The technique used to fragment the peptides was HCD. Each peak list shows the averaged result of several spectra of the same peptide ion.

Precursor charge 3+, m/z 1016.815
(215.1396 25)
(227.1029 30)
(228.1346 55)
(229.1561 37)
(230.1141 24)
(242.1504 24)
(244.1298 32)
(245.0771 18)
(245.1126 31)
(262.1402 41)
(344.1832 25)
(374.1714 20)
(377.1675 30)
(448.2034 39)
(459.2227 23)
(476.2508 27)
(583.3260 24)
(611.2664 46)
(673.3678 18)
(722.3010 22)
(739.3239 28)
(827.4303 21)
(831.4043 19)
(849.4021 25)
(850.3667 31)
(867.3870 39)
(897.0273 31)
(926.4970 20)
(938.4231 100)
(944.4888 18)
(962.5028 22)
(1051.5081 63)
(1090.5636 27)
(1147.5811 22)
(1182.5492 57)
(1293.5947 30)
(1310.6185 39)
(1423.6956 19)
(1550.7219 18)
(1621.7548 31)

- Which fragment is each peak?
  * 262.1402 = y2
* 377.1675 = y3
* 448.2034 = y4
* 611.2664 = y5
* 739.3239 = y6
* 867.3870 = y7
* 938.4231 = y8
* 1051.5081 = y9
* 1182.5492 = y10
* 1423.6956 = y12
* 228.1346 = b2
* 476.2508 = b4
* 962.5028 = b8
* 1090.5636 = b9
* 1147.5811 = b10
* 244.1298 = y2-H2O
* 245.1126 = y2-NH3
* 722.3010 = y6-NH3
* 850.3667 = y7-NH3
* 459.2227 = b4-NH3
* 831.4043 = b7-H2O
* 944.4888 = b8-H2O
* 227.1029 = internal PE
* 242.1504 = internal LQ
* 245.0771 = internal DE
* 374.1714 = internal PEF

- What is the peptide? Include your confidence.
  QVFTPEFLQGYADELQMLAQQYADDK
Confidence in the match: 99%
Close rivals: n/a

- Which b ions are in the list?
  b2, b4, b8, b9 and b10.

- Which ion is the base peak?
  The ion observed at m/z 938.4231 is y8. It represents the last 8 residues (AQQYADDK), charge 1+.

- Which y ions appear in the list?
  y2, y3, y4, y5, y6, y7, y8, y9, y10 and y12.

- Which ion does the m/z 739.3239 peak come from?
  The identity of the m/z 739.3239 peak is y6: the last 6 residues (QYADDK), charge 1+.